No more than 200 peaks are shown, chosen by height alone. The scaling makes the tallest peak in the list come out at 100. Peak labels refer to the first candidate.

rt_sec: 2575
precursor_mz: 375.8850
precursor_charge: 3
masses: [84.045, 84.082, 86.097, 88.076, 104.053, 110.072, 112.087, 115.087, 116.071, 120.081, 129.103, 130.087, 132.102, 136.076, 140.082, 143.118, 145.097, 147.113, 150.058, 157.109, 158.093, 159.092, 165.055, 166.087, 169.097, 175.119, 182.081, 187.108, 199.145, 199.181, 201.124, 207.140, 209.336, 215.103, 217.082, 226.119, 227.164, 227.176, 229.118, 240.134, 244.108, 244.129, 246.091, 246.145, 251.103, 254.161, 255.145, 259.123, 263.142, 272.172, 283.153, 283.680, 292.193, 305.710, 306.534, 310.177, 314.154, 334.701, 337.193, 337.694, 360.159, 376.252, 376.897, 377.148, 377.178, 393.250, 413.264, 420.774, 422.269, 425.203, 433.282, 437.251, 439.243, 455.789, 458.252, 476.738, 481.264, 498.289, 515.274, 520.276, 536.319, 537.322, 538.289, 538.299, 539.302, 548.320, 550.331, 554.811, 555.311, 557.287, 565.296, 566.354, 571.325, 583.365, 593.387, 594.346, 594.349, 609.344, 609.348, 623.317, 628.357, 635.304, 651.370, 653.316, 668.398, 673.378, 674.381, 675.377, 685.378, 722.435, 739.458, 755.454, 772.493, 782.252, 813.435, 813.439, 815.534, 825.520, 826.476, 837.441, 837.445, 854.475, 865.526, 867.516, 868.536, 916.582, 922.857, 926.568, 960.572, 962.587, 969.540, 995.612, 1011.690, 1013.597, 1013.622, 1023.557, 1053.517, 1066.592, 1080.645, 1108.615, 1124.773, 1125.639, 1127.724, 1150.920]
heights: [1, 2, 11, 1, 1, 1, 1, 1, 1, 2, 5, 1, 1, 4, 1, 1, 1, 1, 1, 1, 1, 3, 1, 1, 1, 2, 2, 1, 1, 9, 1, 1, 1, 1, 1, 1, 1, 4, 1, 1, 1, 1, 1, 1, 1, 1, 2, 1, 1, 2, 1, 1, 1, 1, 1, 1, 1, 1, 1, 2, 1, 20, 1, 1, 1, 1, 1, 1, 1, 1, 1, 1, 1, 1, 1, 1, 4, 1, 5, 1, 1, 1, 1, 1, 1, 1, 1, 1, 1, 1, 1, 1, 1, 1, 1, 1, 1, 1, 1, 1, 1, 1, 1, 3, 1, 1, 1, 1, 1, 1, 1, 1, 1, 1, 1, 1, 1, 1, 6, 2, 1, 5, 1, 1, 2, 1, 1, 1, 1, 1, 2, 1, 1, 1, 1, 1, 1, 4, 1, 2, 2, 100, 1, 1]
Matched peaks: 175.12: y1+ +R, 272.17: y2+ +P, 458.25: y3+ +W, 515.27: y4+ +G, 628.36: y5+ +L, 685.38: y6+ +G, 813.44: y8+ +GA, 969.54: y9+ +R, 157.11: b2++ +RR, 498.29: b5+ +GAG, 668.40: b7+ +LG, 334.70: b7++, 854.48: b8+ +W, 158.09: y1-NH3+, 254.16: y2-H2O+, 255.15: y2-NH3+, 481.26: b5-NH3+, 594.35: b6-NH3+, 651.37: b7-NH3+, 837.45: b8-NH3+, 826.48: a8+, 1125.64: parent+, 86.10: immonium L/I, 112.09: immonium R-NH3, 159.09: immonium W
Possible sequences: {"RRGAGLGWPR": "confident, 99%"}
Chemical formula: C49H80N20O11 | Theoretical neutral mass: 1124.6315 Da | Explained intensity: 55% | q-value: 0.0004 | Source protein: Protein sel-1 homolog 3 (SEL1L3, Q68CR1) | Protein positions: 3-12 | Taxon: Homo sapiens | Observed mass: 1124.633 Da | Stretches of unproven order: G3-A4

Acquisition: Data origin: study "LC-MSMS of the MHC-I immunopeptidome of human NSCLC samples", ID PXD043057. The biological source of the sample is Homo sapiens. These peptides were analyzed without prior protease digestion. The spectra were recorded on orbitrap.